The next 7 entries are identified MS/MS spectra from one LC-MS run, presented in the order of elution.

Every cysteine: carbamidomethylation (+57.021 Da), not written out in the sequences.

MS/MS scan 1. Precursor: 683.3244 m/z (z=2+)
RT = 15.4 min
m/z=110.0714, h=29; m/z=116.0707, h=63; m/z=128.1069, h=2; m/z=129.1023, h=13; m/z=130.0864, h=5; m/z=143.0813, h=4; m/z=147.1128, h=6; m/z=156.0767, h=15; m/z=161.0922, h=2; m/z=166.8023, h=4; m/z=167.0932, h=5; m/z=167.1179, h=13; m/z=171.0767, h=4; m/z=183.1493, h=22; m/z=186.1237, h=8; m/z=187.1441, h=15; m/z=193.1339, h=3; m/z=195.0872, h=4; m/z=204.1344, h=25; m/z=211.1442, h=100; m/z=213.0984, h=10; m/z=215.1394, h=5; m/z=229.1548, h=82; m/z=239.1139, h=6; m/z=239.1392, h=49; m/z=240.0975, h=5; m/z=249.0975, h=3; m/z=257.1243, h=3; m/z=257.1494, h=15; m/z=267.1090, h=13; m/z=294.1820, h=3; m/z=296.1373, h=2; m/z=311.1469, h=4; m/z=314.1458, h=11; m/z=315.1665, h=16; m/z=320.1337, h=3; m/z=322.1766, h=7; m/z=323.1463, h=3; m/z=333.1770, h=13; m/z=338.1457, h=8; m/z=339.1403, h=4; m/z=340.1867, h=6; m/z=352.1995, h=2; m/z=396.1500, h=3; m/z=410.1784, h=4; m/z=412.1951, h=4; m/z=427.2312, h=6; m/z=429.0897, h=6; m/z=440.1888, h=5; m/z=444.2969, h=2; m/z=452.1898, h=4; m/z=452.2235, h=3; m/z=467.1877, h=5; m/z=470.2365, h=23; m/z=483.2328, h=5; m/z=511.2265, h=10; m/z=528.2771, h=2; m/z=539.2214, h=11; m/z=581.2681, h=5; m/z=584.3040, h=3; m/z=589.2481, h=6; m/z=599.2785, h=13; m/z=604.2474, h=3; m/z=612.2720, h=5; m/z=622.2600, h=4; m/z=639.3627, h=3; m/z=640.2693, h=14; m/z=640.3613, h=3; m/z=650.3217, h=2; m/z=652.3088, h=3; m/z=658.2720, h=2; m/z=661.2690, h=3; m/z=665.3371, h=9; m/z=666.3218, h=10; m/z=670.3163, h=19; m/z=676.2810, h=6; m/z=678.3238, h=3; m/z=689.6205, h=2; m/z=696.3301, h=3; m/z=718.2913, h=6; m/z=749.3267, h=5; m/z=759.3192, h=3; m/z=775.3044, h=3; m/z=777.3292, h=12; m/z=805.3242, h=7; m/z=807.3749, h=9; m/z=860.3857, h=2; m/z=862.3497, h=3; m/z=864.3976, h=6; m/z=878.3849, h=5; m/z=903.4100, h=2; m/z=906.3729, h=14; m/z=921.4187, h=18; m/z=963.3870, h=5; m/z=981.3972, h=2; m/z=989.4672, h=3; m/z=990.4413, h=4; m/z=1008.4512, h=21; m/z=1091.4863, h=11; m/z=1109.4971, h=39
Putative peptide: [+42.0106]-TLTSGGHAEHEGK - 99%
Formula: C56H88N18O22 | Theoretical neutral mass: 1364.6321 Da | Precursor error: +1.6 ppm | Intensity explained: 58% | Organism: Homo sapiens | Observed mass: 1364.634 Da | Residues the ladder does not order: T1-L2
Marked peaks:
y1: 147.1128
y2: 204.1344
y3: 333.1770
y4: 470.2365
y5: 599.2785
y6: 670.3163
y7: 807.3749
y8: 864.3976
y9: 921.4187
y10: 1008.4512
y11: 1109.4971
b2: 257.1494
b7: 696.3301
y1-H2O: 129.1023
y1-NH3: 130.0864
y2-H2O: 186.1237
y3-H2O: 315.1665
y4-H2O: 452.2235
y5-H2O: 581.2681
y6-H2O: 652.3088
y9-H2O: 903.4100
y10-H2O: 990.4413
y11-H2O: 1091.4863
b2-H2O: 239.1392
b3-H2O: 340.1867
b7-H2O: 678.3238
a1: 116.0707
a2: 229.1548
internal-GH-CO: 167.0932
internal-LT-CO: 187.1441
internal-GH: 195.0872
internal-LT: 215.1394
internal-EH-CO: 239.1139
internal-EH-H2O: 249.0975
internal-EH: 267.1090
internal-HAE-H2O: 320.1337
internal-GGHA: 323.1463
internal-HAE: 338.1457
internal-SGGH: 339.1403
internal-EHE: 396.1500
internal-AEHE: 467.1877
immonium H: 110.0714

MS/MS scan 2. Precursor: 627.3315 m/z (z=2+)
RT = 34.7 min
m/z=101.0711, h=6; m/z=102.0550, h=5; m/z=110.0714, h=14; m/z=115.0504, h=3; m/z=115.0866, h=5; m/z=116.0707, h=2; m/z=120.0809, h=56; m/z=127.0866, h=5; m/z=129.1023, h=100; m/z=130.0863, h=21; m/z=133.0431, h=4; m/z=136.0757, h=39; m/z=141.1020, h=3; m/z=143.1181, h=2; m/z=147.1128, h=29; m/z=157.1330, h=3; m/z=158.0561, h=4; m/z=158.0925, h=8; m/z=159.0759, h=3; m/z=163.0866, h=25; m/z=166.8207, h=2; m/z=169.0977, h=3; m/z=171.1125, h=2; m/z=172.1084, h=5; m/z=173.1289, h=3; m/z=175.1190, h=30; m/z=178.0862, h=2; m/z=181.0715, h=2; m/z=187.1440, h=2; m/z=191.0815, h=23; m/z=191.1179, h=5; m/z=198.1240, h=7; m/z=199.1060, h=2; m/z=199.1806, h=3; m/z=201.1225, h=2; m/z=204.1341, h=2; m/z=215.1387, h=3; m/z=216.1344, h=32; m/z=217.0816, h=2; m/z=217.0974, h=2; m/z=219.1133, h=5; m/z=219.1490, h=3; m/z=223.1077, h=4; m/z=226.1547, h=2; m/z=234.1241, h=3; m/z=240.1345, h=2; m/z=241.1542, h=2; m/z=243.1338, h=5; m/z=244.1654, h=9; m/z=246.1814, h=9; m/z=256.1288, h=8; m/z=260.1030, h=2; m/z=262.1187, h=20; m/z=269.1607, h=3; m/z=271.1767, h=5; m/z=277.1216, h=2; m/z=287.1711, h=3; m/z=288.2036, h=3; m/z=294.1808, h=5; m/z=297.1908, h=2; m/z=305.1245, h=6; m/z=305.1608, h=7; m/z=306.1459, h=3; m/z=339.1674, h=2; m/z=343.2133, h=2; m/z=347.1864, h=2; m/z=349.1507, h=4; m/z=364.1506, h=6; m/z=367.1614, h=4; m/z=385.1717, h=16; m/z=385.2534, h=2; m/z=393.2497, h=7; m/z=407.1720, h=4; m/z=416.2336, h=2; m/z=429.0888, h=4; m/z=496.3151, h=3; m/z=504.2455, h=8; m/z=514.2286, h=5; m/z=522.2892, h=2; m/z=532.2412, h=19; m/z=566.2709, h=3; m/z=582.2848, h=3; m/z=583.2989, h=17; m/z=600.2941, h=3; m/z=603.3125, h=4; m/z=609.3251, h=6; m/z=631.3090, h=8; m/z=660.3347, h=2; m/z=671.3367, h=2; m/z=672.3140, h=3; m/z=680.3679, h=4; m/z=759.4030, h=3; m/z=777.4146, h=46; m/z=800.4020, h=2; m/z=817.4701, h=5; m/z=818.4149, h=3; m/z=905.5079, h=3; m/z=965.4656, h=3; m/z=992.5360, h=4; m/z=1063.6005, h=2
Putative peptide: [+43.0058]-FASKPASEFVK - 99%
Formula: C58H88N14O17 | Theoretical neutral mass: 1252.6452 Da | Precursor error: +2.6 ppm | Intensity explained: 54% | Organism: Homo sapiens | Observed mass: 1252.648 Da | Residues the ladder does not order: none
Marked peaks:
y1: 147.1128
y2: 246.1814
y3: 393.2497
y4: 522.2892
y5: 609.3251
y6: 680.3679
y7: 777.4146
y8: 905.5079
y9: 992.5360
b1: 191.0815
b2: 262.1187
b3: 349.1507
y1-H2O: 129.1023
y1-NH3: 130.0863
y7-H2O: 759.4030
a1: 163.0866
a2: 234.1241
internal-PAS: 256.1288
internal-ASK-H2O: 269.1607
internal-ASK: 287.1711
internal-KPA: 297.1908
internal-SEF: 364.1506
internal-PASE: 385.1717
internal-PASEF: 532.2412
internal-PASEFV: 631.3090
immonium E: 102.0550
immonium F: 120.0809

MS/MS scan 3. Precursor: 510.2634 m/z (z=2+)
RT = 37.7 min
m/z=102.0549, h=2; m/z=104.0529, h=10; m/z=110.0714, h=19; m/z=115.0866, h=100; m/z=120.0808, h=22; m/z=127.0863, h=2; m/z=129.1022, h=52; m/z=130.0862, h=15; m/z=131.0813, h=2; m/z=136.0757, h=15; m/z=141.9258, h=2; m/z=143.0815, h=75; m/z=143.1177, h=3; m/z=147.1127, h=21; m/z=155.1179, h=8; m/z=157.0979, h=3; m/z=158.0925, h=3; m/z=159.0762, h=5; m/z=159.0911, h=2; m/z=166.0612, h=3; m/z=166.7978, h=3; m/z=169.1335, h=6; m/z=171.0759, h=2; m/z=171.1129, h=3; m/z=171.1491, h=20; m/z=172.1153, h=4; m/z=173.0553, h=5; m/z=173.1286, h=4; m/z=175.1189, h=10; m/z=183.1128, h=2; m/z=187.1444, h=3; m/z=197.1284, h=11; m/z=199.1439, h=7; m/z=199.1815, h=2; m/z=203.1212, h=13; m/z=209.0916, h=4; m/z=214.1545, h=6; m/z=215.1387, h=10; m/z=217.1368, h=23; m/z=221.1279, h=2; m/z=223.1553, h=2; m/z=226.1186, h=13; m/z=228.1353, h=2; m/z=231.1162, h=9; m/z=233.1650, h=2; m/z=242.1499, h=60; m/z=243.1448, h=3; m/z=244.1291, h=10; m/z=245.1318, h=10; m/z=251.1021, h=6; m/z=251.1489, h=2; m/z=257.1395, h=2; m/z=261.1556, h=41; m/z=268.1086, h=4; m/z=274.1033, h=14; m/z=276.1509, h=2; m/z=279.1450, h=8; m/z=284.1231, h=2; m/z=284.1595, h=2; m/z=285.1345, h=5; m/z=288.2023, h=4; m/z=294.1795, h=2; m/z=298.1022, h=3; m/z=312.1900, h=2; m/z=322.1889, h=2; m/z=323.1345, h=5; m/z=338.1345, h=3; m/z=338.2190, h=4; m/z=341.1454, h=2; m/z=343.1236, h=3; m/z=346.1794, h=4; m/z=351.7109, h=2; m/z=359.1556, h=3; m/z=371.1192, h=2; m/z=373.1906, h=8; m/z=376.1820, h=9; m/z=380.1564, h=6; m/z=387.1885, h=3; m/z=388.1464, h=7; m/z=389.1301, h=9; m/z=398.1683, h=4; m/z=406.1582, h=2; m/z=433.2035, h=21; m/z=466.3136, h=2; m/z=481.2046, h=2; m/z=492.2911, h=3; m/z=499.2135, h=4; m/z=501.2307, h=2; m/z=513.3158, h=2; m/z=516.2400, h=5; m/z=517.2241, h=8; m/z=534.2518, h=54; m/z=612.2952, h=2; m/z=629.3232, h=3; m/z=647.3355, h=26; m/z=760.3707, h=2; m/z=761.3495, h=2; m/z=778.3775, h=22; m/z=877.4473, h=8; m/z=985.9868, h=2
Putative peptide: [+43.0058]-VVMITGDNK - 99%
Formula: C42H74N12O15S | Theoretical neutral mass: 1018.5117 Da | Precursor error: +0.5 ppm | Intensity explained: 71% | Organism: Homo sapiens | Observed mass: 1018.512 Da | Residues the ladder does not order: none
Marked peaks:
y1: 147.1127
y2: 261.1556
y3: 376.1820
y4: 433.2035
y5: 534.2518
y6: 647.3355
y7: 778.3775
y8: 877.4473
b1: 143.0815
b2: 242.1499
b3: 373.1906
y1-H2O: 129.1022
y1-NH3: 130.0862
y2-H2O: 243.1448
y2-NH3: 244.1291
y3-NH3: 359.1556
y5-H2O: 516.2400
y5-NH3: 517.2241
y6-H2O: 629.3232
y7-H2O: 760.3707
y7-NH3: 761.3495
a1: 115.0866
a2: 214.1545
internal-TG-CO: 131.0813
internal-TG: 159.0762
internal-GD: 173.0553
internal-IT-CO: 187.1444
internal-IT-H2O: 197.1284
internal-VM-CO: 203.1212
internal-IT: 215.1387
internal-MI-CO: 217.1368
internal-VM: 231.1162
internal-MI: 245.1318
internal-TGD: 274.1033
internal-MIT: 346.1794
internal-ITGD: 387.1885
internal-TGDN: 388.1464
immonium M: 104.0529

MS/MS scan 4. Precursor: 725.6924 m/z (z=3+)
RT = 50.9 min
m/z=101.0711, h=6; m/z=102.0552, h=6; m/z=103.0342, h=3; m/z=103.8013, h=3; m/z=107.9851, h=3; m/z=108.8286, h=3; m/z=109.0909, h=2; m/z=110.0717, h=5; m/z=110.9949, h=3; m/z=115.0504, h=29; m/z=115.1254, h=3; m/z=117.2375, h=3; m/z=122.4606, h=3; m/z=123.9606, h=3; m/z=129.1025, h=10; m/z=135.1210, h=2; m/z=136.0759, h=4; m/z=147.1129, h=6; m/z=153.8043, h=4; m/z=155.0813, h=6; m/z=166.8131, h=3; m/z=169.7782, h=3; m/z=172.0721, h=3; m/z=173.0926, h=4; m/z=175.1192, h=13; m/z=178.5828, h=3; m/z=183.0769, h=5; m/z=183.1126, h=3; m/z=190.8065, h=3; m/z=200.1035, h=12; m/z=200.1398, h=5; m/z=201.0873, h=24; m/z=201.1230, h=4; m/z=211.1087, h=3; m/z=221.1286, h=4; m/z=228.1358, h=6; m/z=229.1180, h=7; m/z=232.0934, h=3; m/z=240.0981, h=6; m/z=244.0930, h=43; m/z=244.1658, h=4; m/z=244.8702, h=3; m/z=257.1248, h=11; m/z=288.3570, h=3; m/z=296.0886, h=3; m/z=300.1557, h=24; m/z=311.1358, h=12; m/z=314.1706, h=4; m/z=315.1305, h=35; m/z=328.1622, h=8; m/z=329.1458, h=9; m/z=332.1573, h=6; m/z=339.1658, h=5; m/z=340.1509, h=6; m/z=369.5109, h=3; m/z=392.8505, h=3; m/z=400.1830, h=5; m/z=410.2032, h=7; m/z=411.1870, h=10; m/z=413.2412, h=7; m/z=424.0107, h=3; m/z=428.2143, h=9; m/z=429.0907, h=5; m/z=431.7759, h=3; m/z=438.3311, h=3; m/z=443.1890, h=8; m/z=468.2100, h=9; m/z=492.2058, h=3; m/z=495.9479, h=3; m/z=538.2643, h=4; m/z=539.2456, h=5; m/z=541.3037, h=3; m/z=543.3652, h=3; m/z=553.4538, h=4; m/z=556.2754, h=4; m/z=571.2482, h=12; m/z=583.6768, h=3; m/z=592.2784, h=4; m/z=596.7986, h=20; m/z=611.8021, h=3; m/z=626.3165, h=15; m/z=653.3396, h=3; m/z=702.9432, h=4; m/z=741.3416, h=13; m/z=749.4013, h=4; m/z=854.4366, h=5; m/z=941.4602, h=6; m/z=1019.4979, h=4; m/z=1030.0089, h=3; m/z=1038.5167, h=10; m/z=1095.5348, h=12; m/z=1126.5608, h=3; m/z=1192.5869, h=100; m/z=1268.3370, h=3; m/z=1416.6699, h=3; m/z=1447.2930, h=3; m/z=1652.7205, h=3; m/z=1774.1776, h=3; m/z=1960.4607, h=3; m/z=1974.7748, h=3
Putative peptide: [+43.0058]-AEAQQVEALPGPSLDQWHR - 99%
Formula: C94H143N29O31 | Theoretical neutral mass: 2174.0505 Da | Precursor error: +2.2 ppm | Intensity explained: 67% | Organism: Homo sapiens | Observed mass: 2174.055 Da | Residues the ladder does not order: V6-A8, S13-L14, Q16-H18
Marked peaks:
y1: 175.1192
y4: 626.3165
y5: 741.3416
y7: 941.4602
y8: 1038.5167
y9: 1095.5348
y10: 1192.5869
y10(2+): 596.7986
y11(2+): 653.3396
b1: 115.0504
b2: 244.0930
b3: 315.1305
b4: 443.1890
b5: 571.2482
internal-PG: 155.0813
internal-EA-CO: 173.0926
internal-EA-H2O: 183.0769
internal-SL-H2O: 183.1126
internal-AQ: 200.1035
internal-QV-CO: 200.1398
internal-EA: 201.0873
internal-SL: 201.1230
internal-VE-H2O: 211.1087
internal-QV: 228.1358
internal-VE: 229.1180
internal-QQ: 257.1248
internal-VEA: 300.1557
internal-EAQ-H2O: 311.1358
internal-EAL: 314.1706
internal-AQQ: 328.1622
internal-EAQ: 329.1458
internal-PGPS: 339.1658
internal-VEAL: 413.2412
internal-QVEA: 428.2143
immonium Q: 101.0711
immonium E: 102.0552
immonium H: 110.0717

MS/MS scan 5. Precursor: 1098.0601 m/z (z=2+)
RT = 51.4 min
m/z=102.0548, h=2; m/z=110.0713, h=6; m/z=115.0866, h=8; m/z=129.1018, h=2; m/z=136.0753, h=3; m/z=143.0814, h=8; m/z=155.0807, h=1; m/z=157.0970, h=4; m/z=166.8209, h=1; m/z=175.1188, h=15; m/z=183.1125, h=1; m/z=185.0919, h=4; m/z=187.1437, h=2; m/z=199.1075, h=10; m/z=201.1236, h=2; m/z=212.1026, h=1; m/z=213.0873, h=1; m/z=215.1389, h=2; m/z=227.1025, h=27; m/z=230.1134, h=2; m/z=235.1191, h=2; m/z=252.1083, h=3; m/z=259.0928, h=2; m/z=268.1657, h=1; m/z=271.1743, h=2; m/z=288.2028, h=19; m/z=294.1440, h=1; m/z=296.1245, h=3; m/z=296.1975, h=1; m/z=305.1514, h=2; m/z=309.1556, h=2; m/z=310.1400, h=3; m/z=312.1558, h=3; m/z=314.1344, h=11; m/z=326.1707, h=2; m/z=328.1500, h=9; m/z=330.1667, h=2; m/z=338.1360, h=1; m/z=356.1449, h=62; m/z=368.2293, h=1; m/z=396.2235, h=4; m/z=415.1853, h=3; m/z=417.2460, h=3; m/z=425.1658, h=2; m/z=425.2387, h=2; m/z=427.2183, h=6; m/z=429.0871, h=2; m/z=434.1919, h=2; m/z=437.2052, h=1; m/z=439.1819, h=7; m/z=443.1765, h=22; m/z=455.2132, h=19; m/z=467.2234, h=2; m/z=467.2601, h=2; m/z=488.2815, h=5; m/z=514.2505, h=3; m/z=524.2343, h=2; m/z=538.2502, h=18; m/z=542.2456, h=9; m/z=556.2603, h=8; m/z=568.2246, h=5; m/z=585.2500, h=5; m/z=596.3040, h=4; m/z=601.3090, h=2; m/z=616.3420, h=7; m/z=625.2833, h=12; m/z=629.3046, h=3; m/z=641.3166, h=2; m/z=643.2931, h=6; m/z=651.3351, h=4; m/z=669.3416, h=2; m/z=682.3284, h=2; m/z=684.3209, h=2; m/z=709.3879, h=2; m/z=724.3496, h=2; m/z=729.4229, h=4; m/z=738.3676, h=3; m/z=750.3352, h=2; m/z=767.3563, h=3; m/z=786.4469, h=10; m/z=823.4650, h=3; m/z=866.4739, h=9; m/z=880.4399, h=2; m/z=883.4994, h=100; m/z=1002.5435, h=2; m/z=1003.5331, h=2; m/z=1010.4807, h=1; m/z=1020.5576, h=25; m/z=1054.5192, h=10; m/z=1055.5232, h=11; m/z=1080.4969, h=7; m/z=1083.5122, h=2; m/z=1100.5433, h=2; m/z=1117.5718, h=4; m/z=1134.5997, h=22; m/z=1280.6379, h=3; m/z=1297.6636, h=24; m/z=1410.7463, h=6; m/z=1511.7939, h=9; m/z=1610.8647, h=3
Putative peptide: [+43.0058]-VSPEEVTIYNHPGIQAELR - 99%
Formula: C96H151N27O32 | Theoretical neutral mass: 2194.1018 Da | Precursor error: +1.7 ppm | Intensity explained: 76% | Organism: Homo sapiens | Observed mass: 2194.106 Da | Residues the ladder does not order: P3-E5
Marked peaks:
y1: 175.1188
y2: 288.2028
y3: 417.2460
y4: 488.2815
y5: 616.3420
y6: 729.4229
y7: 786.4469
y8: 883.4994
y9: 1020.5576
y10: 1134.5997
y11: 1297.6636
y12: 1410.7463
y13: 1511.7939
y14: 1610.8647
b1: 143.0814
b2: 230.1134
b5: 585.2500
b6: 684.3209
y2-NH3: 271.1743
y8-NH3: 866.4739
y9-H2O: 1002.5435
y9-NH3: 1003.5331
y10-NH3: 1117.5718
y11-NH3: 1280.6379
b2-H2O: 212.1026
b3-H2O: 309.1556
b7-H2O: 767.3563
b8-H2O: 880.4399
a1: 115.0866
internal-PG: 155.0807
internal-SP-CO: 157.0970
internal-VT-H2O: 183.1125
internal-SP: 185.0919
internal-TI-CO: 187.1437
internal-PE-CO: 199.1075
internal-VT: 201.1236
internal-TI: 215.1389
internal-PE: 227.1025
internal-HP: 235.1191
internal-NH: 252.1083
internal-EE: 259.0928
internal-PGI: 268.1657
internal-SPE-H2O: 296.1245
internal-EVT-H2O: 312.1558
internal-SPE: 314.1344
internal-EVT: 330.1667
internal-PEE-H2O: 338.1360
internal-PEE: 356.1449
internal-PGIQ: 396.2235
internal-SPEE: 443.1765
internal-PEEV: 455.2132
internal-PGIQA: 467.2601
internal-PEEVT: 556.2603
internal-PGIQAE: 596.3040
internal-PEEVTI: 669.3416
immonium E: 102.0548
immonium H: 110.0713
immonium Y: 136.0753

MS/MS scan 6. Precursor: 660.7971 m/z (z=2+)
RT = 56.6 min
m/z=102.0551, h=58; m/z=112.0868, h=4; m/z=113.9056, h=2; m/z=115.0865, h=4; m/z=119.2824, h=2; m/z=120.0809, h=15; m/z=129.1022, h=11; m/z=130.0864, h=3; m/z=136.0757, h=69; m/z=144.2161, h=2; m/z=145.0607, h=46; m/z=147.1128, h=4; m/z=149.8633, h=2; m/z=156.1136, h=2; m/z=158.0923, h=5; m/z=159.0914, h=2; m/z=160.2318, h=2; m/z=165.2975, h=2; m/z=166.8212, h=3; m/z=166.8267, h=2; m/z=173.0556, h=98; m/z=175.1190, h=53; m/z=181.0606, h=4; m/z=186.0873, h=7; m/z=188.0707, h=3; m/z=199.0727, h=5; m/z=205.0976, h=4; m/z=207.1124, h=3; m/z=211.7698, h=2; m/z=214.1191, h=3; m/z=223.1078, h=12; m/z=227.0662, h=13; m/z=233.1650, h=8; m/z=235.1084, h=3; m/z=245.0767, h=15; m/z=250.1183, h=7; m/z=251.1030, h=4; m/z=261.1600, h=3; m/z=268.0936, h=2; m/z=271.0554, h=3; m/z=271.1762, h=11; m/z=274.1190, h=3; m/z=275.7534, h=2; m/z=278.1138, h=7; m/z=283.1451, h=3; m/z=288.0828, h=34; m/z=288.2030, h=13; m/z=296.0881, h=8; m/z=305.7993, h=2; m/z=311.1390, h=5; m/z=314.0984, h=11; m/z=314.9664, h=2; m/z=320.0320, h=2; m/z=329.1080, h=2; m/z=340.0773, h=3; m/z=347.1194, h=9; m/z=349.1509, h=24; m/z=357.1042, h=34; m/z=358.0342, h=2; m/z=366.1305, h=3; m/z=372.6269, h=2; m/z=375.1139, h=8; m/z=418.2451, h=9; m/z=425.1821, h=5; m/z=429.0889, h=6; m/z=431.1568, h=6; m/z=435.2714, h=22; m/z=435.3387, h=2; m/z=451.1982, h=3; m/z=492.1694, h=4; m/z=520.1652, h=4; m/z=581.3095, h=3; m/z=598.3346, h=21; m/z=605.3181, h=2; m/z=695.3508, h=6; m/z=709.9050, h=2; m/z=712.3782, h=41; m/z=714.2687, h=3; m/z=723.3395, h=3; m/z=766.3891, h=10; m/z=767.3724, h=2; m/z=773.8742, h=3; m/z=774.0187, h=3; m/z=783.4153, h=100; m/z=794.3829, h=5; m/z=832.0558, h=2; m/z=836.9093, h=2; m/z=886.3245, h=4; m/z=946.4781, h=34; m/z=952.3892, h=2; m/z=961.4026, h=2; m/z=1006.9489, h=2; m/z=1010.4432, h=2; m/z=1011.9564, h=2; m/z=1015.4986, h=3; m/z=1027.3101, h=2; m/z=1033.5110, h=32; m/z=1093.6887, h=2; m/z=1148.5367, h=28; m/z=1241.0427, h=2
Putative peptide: [+43.0058]-EDSYANYFIR - 99%
Formula: C59H81N15O20 | Theoretical neutral mass: 1319.5782 Da | Precursor error: +1.1 ppm | Intensity explained: 81% | Observed mass: 1319.580 Da | Residues the ladder does not order: none
Marked peaks:
y1: 175.1190
y2: 288.2030
y3: 435.2714
y4: 598.3346
y5: 712.3782
y6: 783.4153
y7: 946.4781
y8: 1033.5110
y9: 1148.5367
b1: 173.0556
b2: 288.0828
b3: 375.1139
b7: 886.3245
y1-NH3: 158.0923
y2-NH3: 271.1762
y3-NH3: 418.2451
y4-NH3: 581.3095
y5-NH3: 695.3508
y6-NH3: 766.3891
y8-H2O: 1015.4986
b3-H2O: 357.1042
b4-H2O: 520.1652
a1: 145.0607
a3: 347.1194
internal-AN: 186.0873
internal-YA-CO: 207.1124
internal-SY-CO: 223.1078
internal-FI-CO: 233.1650
internal-YA: 235.1084
internal-NY-CO: 250.1183
internal-SY: 251.1030
internal-FI: 261.1600
internal-NY: 278.1138
internal-YF-CO: 283.1451
internal-YF: 311.1390
internal-YAN: 349.1509
internal-DSY: 366.1305
internal-NYF: 425.1821
immonium E: 102.0551
immonium R-NH3: 112.0868
immonium F: 120.0809
immonium Y: 136.0757

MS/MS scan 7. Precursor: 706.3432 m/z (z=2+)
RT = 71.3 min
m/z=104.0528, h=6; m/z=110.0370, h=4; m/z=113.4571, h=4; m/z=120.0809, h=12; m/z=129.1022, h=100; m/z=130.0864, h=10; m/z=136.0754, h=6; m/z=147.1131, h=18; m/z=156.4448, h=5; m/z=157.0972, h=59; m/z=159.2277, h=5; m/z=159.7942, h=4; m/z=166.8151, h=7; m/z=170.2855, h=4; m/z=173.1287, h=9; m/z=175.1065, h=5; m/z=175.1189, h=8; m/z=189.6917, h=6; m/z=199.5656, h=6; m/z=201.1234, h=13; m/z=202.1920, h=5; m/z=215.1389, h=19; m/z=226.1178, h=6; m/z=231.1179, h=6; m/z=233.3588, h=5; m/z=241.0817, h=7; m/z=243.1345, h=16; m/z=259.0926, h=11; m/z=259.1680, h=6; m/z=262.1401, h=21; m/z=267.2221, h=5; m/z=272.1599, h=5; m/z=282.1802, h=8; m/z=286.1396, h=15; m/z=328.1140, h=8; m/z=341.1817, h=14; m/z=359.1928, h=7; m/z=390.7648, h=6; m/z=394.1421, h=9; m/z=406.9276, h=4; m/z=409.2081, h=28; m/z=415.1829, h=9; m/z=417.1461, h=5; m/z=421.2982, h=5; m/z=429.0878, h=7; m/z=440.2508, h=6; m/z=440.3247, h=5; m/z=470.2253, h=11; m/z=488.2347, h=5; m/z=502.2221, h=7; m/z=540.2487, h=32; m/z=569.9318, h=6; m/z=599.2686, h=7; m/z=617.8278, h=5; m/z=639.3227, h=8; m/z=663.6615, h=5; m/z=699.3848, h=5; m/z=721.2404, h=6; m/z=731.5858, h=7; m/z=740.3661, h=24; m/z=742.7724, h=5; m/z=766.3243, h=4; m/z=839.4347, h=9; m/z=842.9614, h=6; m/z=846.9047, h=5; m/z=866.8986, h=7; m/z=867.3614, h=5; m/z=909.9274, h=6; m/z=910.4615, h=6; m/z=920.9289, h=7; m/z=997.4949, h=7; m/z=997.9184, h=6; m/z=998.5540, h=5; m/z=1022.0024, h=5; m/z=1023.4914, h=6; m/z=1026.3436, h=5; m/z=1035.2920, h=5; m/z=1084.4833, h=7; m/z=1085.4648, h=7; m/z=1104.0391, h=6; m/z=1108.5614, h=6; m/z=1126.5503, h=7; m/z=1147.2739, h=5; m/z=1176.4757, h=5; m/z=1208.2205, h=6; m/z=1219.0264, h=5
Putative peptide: [+43.0058]-LEESAVTVMFDK - 99%
Formula: C61H98N14O22S | Theoretical neutral mass: 1410.6701 Da | Precursor error: +1.2 ppm | Intensity explained: 53% | Organism: Homo sapiens | Observed mass: 1410.672 Da | Residues the ladder does not order: S4-A5
Marked peaks:
y1: 147.1131
y2: 262.1401
y3: 409.2081
y4: 540.2487
y5: 639.3227
y6: 740.3661
y7: 839.4347
y9: 997.4949
y10: 1126.5503
b1: 157.0972
b2: 286.1396
b3: 415.1829
y1-NH3: 130.0864
a1: 129.1022
internal-VT-CO: 173.1287
internal-VT: 201.1234
internal-VM: 231.1179
internal-EE-H2O: 241.0817
internal-EE: 259.0926
internal-AVT: 272.1599
internal-SAVT: 359.1928
internal-MFD: 394.1421
immonium M: 104.0528
immonium F: 120.0809

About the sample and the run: Derived from Homo sapiens. The sample: clinical group: histologically normal; time: adult; material: CD4+ T cells; extract: basic reversed-phase peptide fractionation; method: basic reversed-phase fractionation, LTQ Orbitrap Velos; fraction: 05. The protein sample was treated with trypsin for digestion. Fragment ions were generated by HCD.